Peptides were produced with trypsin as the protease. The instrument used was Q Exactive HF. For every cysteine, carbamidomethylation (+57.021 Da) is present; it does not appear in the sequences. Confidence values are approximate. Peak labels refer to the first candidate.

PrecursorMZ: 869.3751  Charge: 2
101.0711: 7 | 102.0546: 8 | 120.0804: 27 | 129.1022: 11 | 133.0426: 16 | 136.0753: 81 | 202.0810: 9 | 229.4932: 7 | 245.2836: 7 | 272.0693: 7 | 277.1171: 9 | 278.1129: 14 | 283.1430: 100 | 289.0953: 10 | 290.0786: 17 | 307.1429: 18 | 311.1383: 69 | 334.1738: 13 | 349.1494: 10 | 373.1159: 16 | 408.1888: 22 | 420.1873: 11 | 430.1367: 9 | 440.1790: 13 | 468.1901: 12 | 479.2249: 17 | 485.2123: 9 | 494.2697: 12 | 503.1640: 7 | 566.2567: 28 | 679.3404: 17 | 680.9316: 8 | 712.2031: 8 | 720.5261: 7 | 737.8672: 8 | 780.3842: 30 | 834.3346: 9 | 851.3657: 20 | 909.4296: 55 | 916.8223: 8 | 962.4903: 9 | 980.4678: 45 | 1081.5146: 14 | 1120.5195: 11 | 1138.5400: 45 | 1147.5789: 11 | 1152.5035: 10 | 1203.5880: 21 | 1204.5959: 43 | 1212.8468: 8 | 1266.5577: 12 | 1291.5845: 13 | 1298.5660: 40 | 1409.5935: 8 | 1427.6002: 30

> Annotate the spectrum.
{"102.0546": "imm. E", "120.0804": "imm. F", "129.1022": "y1-H2O", "133.0426": "imm. C(cam)", "136.0753": "imm. Y", "272.0693": "int(EC-H2O)", "277.1171": "int(FE)", "283.1430": "a2", "290.0786": "int(EC)", "307.1429": "y2", "311.1383": "b2", "408.1888": "y3", "440.1790": "b3", "479.2249": "y4", "566.2567": "y5", "679.3404": "y6", "780.3842": "y7", "909.4296": "y8", "980.4678": "y9", "1081.5146": "y10", "1120.5195": "y11-H2O", "1138.5400": "y11", "1298.5660": "y12", "1409.5935": "y13-H2O", "1427.6002": "y13"}

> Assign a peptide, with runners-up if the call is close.
YFECGTAETLSATCK (0.99)

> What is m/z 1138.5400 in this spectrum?
The peak at m/z 1138.5400 belongs to y11, i.e. the last 11 residues (GTAETLSATCK), charge 1+.

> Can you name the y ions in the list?
y2, y3, y4, y5, y6, y7, y8, y9, y10, y11, y12 and y13.

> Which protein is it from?
Diacylglycerol kinase (LOC116296629, A0A6P8HYQ5, Actinia tenebrosa), residues 748 to 762.